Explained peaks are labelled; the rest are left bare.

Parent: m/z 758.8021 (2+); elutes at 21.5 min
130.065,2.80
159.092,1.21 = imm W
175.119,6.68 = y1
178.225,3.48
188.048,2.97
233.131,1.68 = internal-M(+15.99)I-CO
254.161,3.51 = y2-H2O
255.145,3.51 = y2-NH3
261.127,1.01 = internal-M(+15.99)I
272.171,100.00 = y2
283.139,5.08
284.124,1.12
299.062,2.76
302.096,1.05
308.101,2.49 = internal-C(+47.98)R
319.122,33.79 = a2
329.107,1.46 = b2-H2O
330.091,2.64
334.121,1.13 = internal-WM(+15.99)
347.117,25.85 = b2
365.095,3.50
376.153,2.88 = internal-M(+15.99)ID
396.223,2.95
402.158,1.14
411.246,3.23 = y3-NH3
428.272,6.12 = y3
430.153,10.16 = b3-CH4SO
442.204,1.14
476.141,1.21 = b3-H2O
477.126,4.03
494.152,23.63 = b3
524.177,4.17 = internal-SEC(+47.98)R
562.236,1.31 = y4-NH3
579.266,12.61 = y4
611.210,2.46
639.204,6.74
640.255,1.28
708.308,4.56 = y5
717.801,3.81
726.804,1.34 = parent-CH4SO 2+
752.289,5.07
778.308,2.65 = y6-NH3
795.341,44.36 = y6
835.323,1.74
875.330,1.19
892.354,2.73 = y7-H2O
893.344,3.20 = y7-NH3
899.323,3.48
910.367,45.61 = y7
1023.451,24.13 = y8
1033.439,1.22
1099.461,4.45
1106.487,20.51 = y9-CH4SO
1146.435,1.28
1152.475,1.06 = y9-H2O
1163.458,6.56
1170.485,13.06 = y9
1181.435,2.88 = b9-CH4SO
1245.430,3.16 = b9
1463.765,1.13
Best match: C(+57.02)WM(+15.99)IDSEC(+47.98)RPR - good
Mods: carbamidomethylation on C1, oxidation on M3 and trioxidation on C8
Chemical formula: C59H93N19O22S3
Monoisotopic mass: 1515.5905 Da
Intensity explained: 85%
Cleavages seen: 9 of 10
From protein: Receptor tyrosine-protein kinase erbB-2 (ERBB2, P04626)
Residues: 958-968
Precursor neutral mass: 1515.590 Da
Stretches of unproven order: C1-W2

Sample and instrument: This one is from Homo sapiens. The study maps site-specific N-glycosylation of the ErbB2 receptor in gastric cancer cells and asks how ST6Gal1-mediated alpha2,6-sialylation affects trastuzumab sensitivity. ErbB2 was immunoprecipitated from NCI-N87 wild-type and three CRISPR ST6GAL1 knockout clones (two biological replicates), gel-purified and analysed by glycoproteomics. ErbB2 immunoprecipitation, SDS-PAGE, ~185 kDa band excised, reduced, alkylated, in-gel trypsin digestion; nanoLC C18 on Orbitrap Fusion Lumos, top-10 DDA with HexNAc oxonium ion (m/z 204.087) triggered stepped HCD and CID. Sample details: material: ErbB2 immunoprecipitate, gel band. Digest: trypsin. How were the ions fragmented? By HCD.